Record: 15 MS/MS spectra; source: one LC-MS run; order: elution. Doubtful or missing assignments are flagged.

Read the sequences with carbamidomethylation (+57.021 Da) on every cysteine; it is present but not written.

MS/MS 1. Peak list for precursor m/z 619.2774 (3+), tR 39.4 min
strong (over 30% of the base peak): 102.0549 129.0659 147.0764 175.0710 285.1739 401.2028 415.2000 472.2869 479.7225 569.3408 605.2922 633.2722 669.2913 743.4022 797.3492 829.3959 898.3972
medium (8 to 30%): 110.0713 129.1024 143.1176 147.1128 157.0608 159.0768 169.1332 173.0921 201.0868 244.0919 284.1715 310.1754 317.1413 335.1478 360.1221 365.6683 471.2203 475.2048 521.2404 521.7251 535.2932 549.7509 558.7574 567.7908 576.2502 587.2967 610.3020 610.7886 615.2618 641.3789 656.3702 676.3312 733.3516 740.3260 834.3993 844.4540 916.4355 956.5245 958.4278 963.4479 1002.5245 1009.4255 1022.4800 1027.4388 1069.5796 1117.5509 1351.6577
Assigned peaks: 147.1128: y1 +K | 310.1754: y2 +Y | 669.2913: y5 +PM[Oxidation]D | 335.1478: y5++ | 740.3260: y6 +A | 797.3492: y7 +G | 898.3972: y8 +T | 1027.4388: y9 +E | 201.0868: b2 +AE | 475.2048: b4 +HH | 576.2502: b5 +T | 633.2722: b6 +G | 317.1413: b6++ | 365.6683: b7++ +P | 829.3959: b8 +V | 415.2000: b8++ | 958.4278: b9 +E | 479.7225: b9++ | 558.7574: b11++ +TG | 129.1024: y1-H2O | 147.0764: y2-NH3++ | 605.2922: y5-CH4SO | 676.3312: y6-CH4SO | 733.3516: y7-CH4SO | 834.3993: y8-CH4SO | 1009.4255: y9-H2O | 615.2618: b6-H2O | 521.2404: b10-H2O++ | 549.7509: b11-H2O++ | 173.0921: a2 | 129.0659: GA internal | 159.0768: TG internal | 360.1221: PM[Oxidation]D internal | 102.0549: E immonium | 110.0713: H immonium
Sequence: AEHHTGPVETGAPM[Oxidation]DYK
Confidence: very strong, 99%

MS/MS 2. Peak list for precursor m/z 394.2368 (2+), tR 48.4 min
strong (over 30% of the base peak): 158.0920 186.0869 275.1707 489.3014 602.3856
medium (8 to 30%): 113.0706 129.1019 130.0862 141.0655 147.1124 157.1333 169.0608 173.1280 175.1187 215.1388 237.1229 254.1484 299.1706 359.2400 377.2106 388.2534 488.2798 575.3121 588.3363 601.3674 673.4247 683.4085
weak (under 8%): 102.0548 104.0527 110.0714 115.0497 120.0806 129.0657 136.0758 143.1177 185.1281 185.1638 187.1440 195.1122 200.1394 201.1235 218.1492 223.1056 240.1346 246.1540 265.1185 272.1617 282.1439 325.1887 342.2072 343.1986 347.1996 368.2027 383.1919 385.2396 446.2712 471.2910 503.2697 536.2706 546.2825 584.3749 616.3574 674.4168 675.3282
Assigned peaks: 147.1124: y1 +K | 218.1492: y2 +A | 275.1707: y3 +G | 388.2534: y4 +L | 489.3014: y5 +T | 602.3856: y6 +L | 673.4247: y7 +A | 186.0869: b2 +NA | 299.1706: b3 +L | 129.1019: y1-H2O | 130.0862: y1-NH3 | 200.1394: y2-H2O | 201.1235: y2-NH3 | 471.2910: y5-H2O | 584.3749: y6-H2O | 169.0608: b2-NH3 | 282.1439: b3-NH3 | 383.1919: b4-NH3 | 158.0920: a2 | 129.0657: GA internal | 157.1333: AL-CO internal | 185.1281: AL internal | 187.1440: LT-CO internal | 215.1388: LT internal | 254.1484: TLG-H2O internal | 272.1617: TLG internal | 343.1986: TLGA internal
Sequence: NALTLGAK
Confidence: very strong, 99%

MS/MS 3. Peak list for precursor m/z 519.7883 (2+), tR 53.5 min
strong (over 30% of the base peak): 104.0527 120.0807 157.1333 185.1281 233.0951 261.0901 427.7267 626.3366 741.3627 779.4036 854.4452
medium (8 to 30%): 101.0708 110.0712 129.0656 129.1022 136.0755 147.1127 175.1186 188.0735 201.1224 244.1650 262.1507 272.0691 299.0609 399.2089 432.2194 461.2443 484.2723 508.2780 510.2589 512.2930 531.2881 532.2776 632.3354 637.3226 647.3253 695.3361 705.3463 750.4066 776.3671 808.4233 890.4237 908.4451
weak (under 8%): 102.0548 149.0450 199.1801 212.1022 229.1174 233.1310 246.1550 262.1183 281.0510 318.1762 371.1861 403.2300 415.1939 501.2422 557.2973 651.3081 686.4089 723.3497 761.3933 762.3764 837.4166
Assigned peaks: 175.1186: y1 +R | 262.1507: y2 +S | 399.2089: y3 +H | 512.2930: y4 +L | 626.3366: y5 +N | 741.3627: y6 +D | 371.1861: y6++ | 854.4452: y7 +L | 427.7267: y7++ | 484.2723: y8++ +L | 185.1281: b2 +AL | 723.3497: y6-H2O | 837.4166: y7-NH3 | 510.2589: b5-NH3 | 157.1333: a2 | 201.1224: LD-CO internal | 229.1174: LD internal | 110.0712: H immonium
Sequence: ALLDNLHSR
Confidence: very strong, 99%
Apparently also in the isolation window: MEFTVNNGK [z=2] - 147.1127: y1 | 261.0901: b2 | 318.1762: y3 | 432.2194: y4 | 531.2881: y5 | 632.3354: y6 | 779.4036: y7 | 908.4451: y8

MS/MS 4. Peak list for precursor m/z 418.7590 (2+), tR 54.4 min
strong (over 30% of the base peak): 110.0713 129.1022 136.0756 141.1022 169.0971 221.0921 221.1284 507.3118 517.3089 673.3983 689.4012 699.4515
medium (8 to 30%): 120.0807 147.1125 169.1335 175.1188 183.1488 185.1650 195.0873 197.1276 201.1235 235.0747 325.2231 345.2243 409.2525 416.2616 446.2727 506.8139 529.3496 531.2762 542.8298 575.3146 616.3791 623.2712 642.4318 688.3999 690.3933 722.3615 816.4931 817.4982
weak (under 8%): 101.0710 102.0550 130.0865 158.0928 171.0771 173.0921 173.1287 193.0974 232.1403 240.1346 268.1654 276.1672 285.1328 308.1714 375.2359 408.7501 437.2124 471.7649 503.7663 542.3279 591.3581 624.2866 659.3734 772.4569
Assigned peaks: 175.1188: y1 +R | 416.2616: y4 +GLA | 529.3496: y5 +L | 642.4318: y6 +L | 699.4515: y7 +G | 195.0873: b2 +HG | 308.1714: b3 +L | 591.3581: b6 +LGL | 158.0928: y1-NH3 | 110.0713: H immonium
Sequence: HGLLGLAR
Confidence: very strong, 99%
Apparently also in the isolation window: APAPVKLEAVTR [z=3] - 169.0971: b2 | 240.1346: b3 | 276.1672: y2 | 375.2359: y3 | 446.2727: y4 | 575.3146: y5 | 688.3999: y6 | 816.4931: y7

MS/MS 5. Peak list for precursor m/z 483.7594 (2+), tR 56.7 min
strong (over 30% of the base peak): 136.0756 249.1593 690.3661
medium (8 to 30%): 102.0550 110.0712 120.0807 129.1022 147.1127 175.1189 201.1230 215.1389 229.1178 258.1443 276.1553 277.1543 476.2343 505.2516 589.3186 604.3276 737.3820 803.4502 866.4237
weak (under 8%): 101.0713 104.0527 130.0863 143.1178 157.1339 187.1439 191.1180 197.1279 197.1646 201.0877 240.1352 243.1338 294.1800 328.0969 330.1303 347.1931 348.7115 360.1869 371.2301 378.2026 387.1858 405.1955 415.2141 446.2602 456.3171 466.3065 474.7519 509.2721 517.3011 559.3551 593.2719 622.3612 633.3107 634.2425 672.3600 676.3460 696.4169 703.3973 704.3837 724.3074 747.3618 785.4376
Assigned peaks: 147.1127: y1 +K | 276.1553: y2 +E | 405.1955: y3 +E | 476.2343: y4 +A | 589.3186: y5 +L | 690.3661: y6 +T | 803.4502: y7 +L | 277.1543: b2 +YL | 378.2026: b3 +T | 129.1022: y1-H2O | 130.0863: y1-NH3 | 258.1443: y2-H2O | 387.1858: y3-H2O | 672.3600: y6-H2O | 785.4376: y7-H2O | 249.1593: a2 | 474.7519: prec-H2O++ | 187.1439: LT-CO internal | 197.1279: LT-H2O internal | 201.0877: AE internal | 215.1389: LT internal | 330.1303: AEE internal | 102.0550: E immonium | 136.0756: Y immonium
Sequence: YLTLAEEK
Confidence: very strong, 99%

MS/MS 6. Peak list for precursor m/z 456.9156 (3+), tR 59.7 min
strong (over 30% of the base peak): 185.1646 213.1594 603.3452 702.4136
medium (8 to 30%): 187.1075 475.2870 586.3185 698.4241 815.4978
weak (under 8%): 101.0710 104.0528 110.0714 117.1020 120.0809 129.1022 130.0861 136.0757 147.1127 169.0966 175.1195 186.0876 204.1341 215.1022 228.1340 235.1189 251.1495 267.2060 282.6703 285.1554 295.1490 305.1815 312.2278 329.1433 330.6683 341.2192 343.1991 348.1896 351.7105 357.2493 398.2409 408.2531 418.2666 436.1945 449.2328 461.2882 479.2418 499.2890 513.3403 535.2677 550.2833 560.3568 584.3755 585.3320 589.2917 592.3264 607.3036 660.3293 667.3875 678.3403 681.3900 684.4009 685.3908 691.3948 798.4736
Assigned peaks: 147.1127: y1 +K | 204.1341: y2 +G | 348.1896: y4 +GS | 449.2328: y5 +T | 550.2833: y6 +T | 607.3036: y7 +G | 678.3403: y8 +A | 479.2418: b4 | 592.3264: b5 +L | 691.3948: b6 +V | 129.1022: y1-H2O | 130.0861: y1-NH3 | 187.1075: y2-NH3 | 589.2917: y7-H2O | 295.1490: y7-H2O++ | 660.3293: y8-H2O | 330.6683: y8-H2O++ | 104.0528: M immonium | 110.0714: H immonium
Sequence: MPHLLVAGTTGSGK
Confidence: strong, 90%
Apparently also in the isolation window: VLVQGLTGK [z=2] - 213.1594: b2 | 305.1815: y3 | 312.2278: b3 | 418.2666: y4 | 475.2870: y5 | 603.3452: y6 | 702.4136: y7 | 815.4978: y8

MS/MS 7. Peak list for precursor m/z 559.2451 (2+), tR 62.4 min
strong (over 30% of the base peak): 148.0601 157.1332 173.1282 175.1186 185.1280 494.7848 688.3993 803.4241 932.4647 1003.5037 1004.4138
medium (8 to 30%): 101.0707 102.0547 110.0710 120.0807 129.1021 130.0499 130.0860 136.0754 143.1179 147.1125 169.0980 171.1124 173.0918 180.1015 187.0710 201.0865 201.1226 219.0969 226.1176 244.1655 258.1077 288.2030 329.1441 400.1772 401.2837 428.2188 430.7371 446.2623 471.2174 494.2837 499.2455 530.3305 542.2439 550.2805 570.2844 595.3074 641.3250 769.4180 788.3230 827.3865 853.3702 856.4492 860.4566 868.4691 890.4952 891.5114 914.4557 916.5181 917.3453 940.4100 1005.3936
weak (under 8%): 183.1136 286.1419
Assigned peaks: 147.1125: y1 +K | 788.3230: y6 | 1004.4138: y8 +SE | 201.1226: b2 +IS | 129.1021: y1-H2O | 130.0860: y1-NH3 | 853.3702: y7-CH4SO | 940.4100: y8-CH4SO | 183.1136: b2-H2O | 173.1282: a2 | 102.0547: E immonium | 120.0807: F immonium
Sequence: ISETM[Oxidation]DFMK
Confidence: weak, 55%
Other contenders: ISETMDFM[Oxidation]K - very weak, 35%
Apparently also in the isolation window: IAEDGTEIIR [z=2] - 175.1186: y1 | 185.1280: b2 | 288.2030: y2 | 401.2837: y3 | 530.3305: y4 | 688.3993: y6 | 803.4241: y7 | 932.4647: y8 | 1003.5037: y9

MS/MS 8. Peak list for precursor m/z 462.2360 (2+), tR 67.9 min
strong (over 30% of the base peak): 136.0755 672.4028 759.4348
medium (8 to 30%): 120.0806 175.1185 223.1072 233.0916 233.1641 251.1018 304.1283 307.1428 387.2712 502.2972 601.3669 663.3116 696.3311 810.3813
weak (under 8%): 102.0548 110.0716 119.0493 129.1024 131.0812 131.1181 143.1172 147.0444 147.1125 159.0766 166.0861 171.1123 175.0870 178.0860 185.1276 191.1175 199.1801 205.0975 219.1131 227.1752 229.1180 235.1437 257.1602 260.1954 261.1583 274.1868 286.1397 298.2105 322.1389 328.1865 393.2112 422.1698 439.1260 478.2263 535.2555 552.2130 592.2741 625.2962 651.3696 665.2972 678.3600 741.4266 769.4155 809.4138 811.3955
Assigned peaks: 147.1125: y1 +K | 307.1428: y2 +C | 422.1698: y3 +D | 535.2555: y4 +L | 592.2741: y5 +G | 663.3116: y6 +A | 810.3813: y7 +F | 261.1583: b2 +LF | 502.2972: b5 +AGL | 129.1024: y1-H2O | 233.1641: a2 | 286.1397: GLD internal | 120.0806: F immonium
Sequence: LFAGLDCK
Confidence: very strong, 99%
Apparently also in the isolation window: YSAVDLVR [z=2] - 175.1185: y1 | 251.1018: b2 | 274.1868: y2 | 322.1389: b3 | 387.2712: y3 | 601.3669: y5 | 672.4028: y6 | 759.4348: y7

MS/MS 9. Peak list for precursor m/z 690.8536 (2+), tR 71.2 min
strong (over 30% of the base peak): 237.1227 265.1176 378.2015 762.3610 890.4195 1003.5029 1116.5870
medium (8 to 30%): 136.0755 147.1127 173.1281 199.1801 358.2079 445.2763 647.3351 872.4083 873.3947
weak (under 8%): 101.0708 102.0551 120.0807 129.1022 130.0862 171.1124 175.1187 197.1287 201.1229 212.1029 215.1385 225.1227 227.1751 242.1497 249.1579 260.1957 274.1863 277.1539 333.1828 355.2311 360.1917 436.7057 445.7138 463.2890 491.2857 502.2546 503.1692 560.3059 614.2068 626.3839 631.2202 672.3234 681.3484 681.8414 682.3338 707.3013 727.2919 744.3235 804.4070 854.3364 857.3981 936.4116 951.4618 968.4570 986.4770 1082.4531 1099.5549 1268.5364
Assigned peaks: 147.1127: y1 +K | 260.1957: y2 +I | 445.2763: y4 +GQ | 560.3059: y5 +D | 647.3351: y6 +S | 762.3610: y7 +D | 890.4195: y8 +Q | 445.7138: y8++ | 1003.5029: y9 +L | 502.2546: y9++ | 1116.5870: y10 +L | 265.1176: b2 +TY | 378.2015: b3 +L | 491.2857: b4 +L | 129.1022: y1-H2O | 130.0862: y1-NH3 | 872.4083: y8-H2O | 873.3947: y8-NH3 | 436.7057: y8-H2O++ | 986.4770: y9-NH3 | 1099.5549: y10-NH3 | 360.1917: b3-H2O | 237.1227: a2 | 463.2890: a4 | 681.8414: prec-H2O++ | 682.3338: prec-NH3++ | 199.1801: LL-CO internal | 227.1751: LL internal | 242.1497: LQ internal | 249.1579: YL-CO internal | 277.1539: YL internal | 355.2311: LLQ internal | 101.0708: Q immonium | 136.0755: Y immonium
Sequence: TYLLQDSDGQIK
Confidence: very strong, 99%

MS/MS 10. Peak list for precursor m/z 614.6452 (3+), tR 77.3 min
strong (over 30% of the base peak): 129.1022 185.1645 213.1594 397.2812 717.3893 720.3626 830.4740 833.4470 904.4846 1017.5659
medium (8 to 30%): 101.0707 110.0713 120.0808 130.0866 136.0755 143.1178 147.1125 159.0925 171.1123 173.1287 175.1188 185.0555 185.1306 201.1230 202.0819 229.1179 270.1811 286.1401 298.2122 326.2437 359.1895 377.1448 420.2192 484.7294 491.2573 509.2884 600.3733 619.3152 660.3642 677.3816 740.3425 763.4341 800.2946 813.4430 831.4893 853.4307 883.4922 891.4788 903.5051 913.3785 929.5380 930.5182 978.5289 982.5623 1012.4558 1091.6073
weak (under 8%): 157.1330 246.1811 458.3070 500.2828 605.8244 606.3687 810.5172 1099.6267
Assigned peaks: 147.1125: y1 +K | 600.3733: y5 | 763.4341: y6 +Y | 978.5289: y8 +SQ | 1091.6073: y9 +L | 202.0819: b2 +SN | 129.1022: y1-H2O | 130.0866: y1-NH3 | 185.0555: b2-NH3 | 101.0707: Q immonium | 136.0755: Y immonium
Sequence: SNGYETVLSQYPDLKK
Confidence: strong, 90%
Other contenders: M[Oxidation]HAAGNSDLVIGSDGLIR - very weak, 5%
Apparently also in the isolation window: VLLALTQAGTSR [z=2] - 175.1188: y1 | 213.1594: b2 | 326.2437: b3 | 397.2812: b4 | 420.2192: y4 | 491.2573: y5 | 619.3152: y6 | 720.3626: y7 | 833.4470: y8 | 904.4846: y9 | 1017.5659: y10

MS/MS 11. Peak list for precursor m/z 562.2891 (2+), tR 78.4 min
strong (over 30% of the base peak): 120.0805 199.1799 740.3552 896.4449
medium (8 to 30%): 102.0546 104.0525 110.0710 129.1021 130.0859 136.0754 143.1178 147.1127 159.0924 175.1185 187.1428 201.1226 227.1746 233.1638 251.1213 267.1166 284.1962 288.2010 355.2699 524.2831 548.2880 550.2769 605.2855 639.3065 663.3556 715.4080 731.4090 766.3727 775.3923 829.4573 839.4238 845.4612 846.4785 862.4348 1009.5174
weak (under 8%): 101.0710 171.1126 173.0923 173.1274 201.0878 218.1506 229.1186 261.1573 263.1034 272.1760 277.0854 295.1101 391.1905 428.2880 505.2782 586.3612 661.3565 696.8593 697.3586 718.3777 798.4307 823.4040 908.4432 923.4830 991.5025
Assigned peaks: 147.1127: y1 +K | 715.4080: y6 | 829.4573: y7 +N | 295.1101: b2 +M[Oxidation]F | 129.1021: y1-H2O | 130.0859: y1-NH3 | 267.1166: a2 | 101.0710: Q immonium | 104.0525: M immonium | 120.0805: F immonium
Sequence: M[Oxidation]FNPQMIVK
Confidence: moderate, 70%
Other contenders: MFNPQM[Oxidation]IVK - very weak, 20%
Apparently also in the isolation window: LLGVTDSYVR [z=2] - 175.1185: y1 | 227.1746: b2 | 284.1962: b3 | 524.2831: y4 | 639.3065: y5 | 740.3552: y6 | 839.4238: y7 | 896.4449: y8

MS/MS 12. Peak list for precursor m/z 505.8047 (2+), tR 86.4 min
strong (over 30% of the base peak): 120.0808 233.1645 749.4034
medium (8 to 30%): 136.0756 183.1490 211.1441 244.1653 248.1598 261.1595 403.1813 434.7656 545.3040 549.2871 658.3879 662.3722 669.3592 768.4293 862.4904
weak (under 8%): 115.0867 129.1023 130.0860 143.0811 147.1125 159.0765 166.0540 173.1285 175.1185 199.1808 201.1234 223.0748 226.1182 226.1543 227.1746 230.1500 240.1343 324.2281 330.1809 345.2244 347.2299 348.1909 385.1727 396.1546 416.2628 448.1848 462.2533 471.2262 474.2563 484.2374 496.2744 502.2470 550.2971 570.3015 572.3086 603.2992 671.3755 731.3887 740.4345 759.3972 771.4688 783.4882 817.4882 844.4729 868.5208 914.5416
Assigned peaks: 175.1185: y1 +R | 345.2244: y3 +LG | 416.2628: y4 +A | 545.3040: y5 +E | 658.3879: y6 +L | 771.4688: y7 +I | 868.5208: y8 +P | 434.7656: y8++ | 143.0811: b2 +AA | 240.1343: b3 +P | 115.0867: a2
Sequence: AAPILEALGR
Confidence: strong, 90%
Apparently also in the isolation window: FLSLSDVTK [z=2] - 147.1125: y1 | 248.1598: y2 | 261.1595: b2 | 347.2299: y3 | 348.1909: b3 | 462.2533: y4 | 549.2871: y5 | 662.3722: y6 | 749.4034: y7 | 862.4904: y8

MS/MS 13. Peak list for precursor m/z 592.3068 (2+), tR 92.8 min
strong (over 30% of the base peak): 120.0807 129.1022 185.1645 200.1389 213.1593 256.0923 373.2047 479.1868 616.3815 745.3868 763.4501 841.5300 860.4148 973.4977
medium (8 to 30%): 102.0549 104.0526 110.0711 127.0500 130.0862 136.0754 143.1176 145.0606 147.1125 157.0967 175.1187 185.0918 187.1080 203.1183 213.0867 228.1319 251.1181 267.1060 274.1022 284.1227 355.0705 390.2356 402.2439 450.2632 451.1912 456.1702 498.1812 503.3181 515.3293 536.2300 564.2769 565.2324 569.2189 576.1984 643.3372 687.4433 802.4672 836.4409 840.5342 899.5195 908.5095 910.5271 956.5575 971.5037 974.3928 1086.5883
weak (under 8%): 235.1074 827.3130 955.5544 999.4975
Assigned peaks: 175.1187: y1 +R | 402.2439: y3 +QV | 515.3293: y4 +L | 616.3815: y5 +T | 763.4501: y6 +F | 910.5271: y7 +F | 145.0606: b2 +GS | 274.1022: b3 +E | 127.0500: b2-H2O | 256.0923: b3-H2O | 102.0549: E immonium | 120.0807: F immonium
Sequence: GSEFFTLQVR
Confidence: very strong, 99%

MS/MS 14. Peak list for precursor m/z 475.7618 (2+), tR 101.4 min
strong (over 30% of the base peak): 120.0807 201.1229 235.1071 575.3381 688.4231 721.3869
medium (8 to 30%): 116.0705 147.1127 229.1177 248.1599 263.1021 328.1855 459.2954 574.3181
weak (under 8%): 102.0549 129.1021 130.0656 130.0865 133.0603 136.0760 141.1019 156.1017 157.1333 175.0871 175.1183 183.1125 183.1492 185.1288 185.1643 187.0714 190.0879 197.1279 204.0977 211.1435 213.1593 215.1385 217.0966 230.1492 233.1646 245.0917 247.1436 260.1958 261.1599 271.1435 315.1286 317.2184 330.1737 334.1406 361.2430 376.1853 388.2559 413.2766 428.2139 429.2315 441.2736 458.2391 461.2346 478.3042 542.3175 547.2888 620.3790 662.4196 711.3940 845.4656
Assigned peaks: 147.1127: y1 +K | 248.1599: y2 +T | 361.2430: y3 +I | 575.3381: y5 +VD | 688.4231: y6 +L | 263.1021: b2 +DF | 376.1853: b3 +L | 129.1021: y1-H2O | 130.0865: y1-NH3 | 230.1492: y2-H2O | 245.0917: b2-H2O | 235.1071: a2 | 185.1643: LV-CO internal | 197.1279: IT-H2O internal | 213.1593: LV internal | 215.1385: IT internal | 233.1646: FL-CO internal | 261.1599: FL internal | 328.1855: LVD internal | 429.2315: VDIT internal | 120.0807: F immonium
Sequence: DFLVDITK
Confidence: strong, 95%
Apparently also in the isolation window: DLFDAAGLK [z=2] - 229.1177: b2 | 260.1958: y2 | 317.2184: y3 | 388.2559: y4 | 574.3181: y6 | 721.3869: y7

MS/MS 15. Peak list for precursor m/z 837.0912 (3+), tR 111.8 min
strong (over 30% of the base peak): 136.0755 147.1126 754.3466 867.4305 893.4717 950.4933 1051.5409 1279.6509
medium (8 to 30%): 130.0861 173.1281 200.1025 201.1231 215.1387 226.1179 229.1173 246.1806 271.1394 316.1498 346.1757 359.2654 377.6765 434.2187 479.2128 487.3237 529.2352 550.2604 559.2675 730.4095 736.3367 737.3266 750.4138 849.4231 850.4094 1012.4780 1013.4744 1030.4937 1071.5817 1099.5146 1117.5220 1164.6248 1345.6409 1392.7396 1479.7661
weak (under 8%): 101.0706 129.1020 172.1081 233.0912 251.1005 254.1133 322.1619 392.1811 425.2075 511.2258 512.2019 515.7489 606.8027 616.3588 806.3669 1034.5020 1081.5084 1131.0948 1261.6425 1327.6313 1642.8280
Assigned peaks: 147.1126: y1 +K | 246.1806: y2 +V | 359.2654: y3 +L | 487.3237: y4 +Q | 730.4095: y6 +NE | 893.4717: y7 +Y | 950.4933: y8 +G | 1051.5409: y9 +T | 1164.6248: y10 +L | 1279.6509: y11 +D | 1392.7396: y12 +I | 1479.7661: y13 +S | 1642.8280: y14 +Y | 200.1025: b2 +QA | 271.1394: b3 +A | 529.2352: b7 | 754.3466: b9 +PQ | 867.4305: b10 +L | 1030.4937: b11 +Y | 1117.5220: b12 +S | 1345.6409: b14 +ID | 129.1020: y1-H2O | 130.0861: y1-NH3 | 1261.6425: y11-H2O | 254.1133: b3-NH3 | 511.2258: b7-H2O | 736.3367: b9-H2O | 737.3266: b9-NH3 | 849.4231: b10-H2O | 850.4094: b10-NH3 | 1012.4780: b11-H2O | 1013.4744: b11-NH3 | 1099.5146: b12-H2O | 1327.6313: b14-H2O | 101.0706: a1 | 172.1081: a2 | 173.1281: SI-CO internal | 201.1231: SI internal | 215.1387: LT internal | 226.1179: PQ internal | 229.1173: ID internal | 233.0912: YS-H2O internal | 251.1005: YS internal | 316.1498: SID internal | 479.2128: YSID internal | 136.0755: Y immonium
Sequence: QAAGSGGPQLYSIDLTGYNEQLVK
Confidence: weak, 50%
Other contenders: QAAGSGGPQLYSIDLTGYNEQIVK - weak, 50%

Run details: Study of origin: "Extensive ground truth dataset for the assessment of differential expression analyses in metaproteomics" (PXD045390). Protease for the digest: trypsin. How were the spectra acquired? On Orbitrap Exploris 480, using HCD.